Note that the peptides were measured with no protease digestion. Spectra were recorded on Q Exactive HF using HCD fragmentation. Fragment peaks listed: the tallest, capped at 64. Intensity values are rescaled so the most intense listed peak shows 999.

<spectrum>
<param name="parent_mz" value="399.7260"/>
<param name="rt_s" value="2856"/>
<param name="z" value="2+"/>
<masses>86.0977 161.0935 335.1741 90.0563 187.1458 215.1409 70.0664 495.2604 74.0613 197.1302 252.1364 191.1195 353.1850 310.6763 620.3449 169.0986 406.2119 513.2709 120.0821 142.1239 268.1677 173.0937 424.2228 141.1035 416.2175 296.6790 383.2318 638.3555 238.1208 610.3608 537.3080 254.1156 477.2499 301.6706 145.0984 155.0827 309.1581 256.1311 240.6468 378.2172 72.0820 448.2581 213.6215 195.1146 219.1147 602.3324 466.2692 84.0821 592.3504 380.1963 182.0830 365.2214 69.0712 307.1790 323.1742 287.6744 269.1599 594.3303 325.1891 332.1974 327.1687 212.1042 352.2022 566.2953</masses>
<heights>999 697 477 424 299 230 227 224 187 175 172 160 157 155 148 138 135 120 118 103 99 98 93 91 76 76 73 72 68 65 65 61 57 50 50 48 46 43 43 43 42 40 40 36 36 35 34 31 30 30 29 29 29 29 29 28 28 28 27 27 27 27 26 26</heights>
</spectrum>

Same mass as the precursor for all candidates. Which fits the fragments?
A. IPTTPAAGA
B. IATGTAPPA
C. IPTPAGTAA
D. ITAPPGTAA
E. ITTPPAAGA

Choice D (ITAPPGTAA). Totals of matched b and y ions: 1 for A, 2 for B, 4 for C, 8 for D and 2 for E.

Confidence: 0.99
Fragment annotation: [(86.0977, "immonium L/I"), (161.0935, "y2"), (90.0563, "y1"), (187.1458, "a2"), (215.1409, "b2"), (70.0664, "immonium P"), (495.2604, "y6-H2O"), (74.0613, "immonium T"), (197.1302, "b2-H2O"), (252.1364, "internal PPG"), (353.1850, "internal PPGT"), (620.3449, "b7-H2O"), (169.0986, "internal AP"), (513.2709, "y6"), (268.1677, "b3-H2O"), (173.0937, "internal TA"), (424.2228, "internal PPGTA"), (141.1035, "internal AP-CO"), (416.2175, "y5"), (383.2318, "b4"), (638.3555, "b7"), (238.1208, "internal PGT-H2O"), (610.3608, "a7"), (537.3080, "b6"), (145.0984, "internal TA-CO"), (155.0827, "internal PG"), (256.1311, "internal PGT"), (195.1146, "internal PP"), (365.2214, "b4-H2O"), (323.1742, "internal APPG"), (327.1687, "internal PGTA"), (566.2953, "y7-H2O")]